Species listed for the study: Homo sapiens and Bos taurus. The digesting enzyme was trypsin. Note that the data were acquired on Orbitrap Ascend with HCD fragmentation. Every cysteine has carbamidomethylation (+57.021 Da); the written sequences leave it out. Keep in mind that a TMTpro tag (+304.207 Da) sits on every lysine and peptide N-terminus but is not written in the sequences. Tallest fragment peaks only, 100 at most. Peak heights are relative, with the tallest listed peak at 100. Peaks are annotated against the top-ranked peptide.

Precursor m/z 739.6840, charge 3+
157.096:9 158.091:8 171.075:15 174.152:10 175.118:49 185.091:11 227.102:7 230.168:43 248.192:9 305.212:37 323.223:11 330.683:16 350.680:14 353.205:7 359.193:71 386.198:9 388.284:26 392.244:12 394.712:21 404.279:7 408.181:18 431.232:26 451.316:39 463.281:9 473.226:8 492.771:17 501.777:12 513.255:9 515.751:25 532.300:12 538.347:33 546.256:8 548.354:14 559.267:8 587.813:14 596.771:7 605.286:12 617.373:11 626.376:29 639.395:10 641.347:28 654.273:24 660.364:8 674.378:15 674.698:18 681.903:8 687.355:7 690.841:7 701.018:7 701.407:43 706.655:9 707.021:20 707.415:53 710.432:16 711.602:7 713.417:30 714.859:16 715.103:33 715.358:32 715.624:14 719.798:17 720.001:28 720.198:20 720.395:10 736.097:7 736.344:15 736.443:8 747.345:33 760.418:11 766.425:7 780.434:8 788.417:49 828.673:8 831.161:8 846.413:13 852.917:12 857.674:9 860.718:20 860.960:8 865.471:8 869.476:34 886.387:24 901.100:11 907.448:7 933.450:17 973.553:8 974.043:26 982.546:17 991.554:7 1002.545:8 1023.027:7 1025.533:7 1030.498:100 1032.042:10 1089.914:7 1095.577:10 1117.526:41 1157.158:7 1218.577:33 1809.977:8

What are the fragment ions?
1030.498 -> y9, 175.118 -> y1, 788.417 -> b6-H3PO4, 1117.526 -> y10, 305.212 -> tag ion, 747.345 -> y6, 1218.577 -> y11, 515.751 -> y9²⁺, 886.387 -> b6, 707.021 -> p-H3PO4³⁺, 933.450 -> y8, 846.413 -> y7, 605.286 -> int(PSVSFS), 532.300 -> b3-H3PO4, 392.244 -> b1, 513.255 -> y4, 463.281 -> b2, 1002.545 -> b8-H3PO4, 158.091 -> y1-NH3, 559.267 -> y10²⁺, 660.364 -> b4-H3PO4

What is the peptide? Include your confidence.
SAS(+79.97)QGALTSPSVSFSNHR
Certainty: 98%
Also possible: -

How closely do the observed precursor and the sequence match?
Theoretical m/z 739.6922; mass error -11.1 ppm.

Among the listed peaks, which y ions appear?
y1, y4, y6, y7, y8, y9, y10 and y11.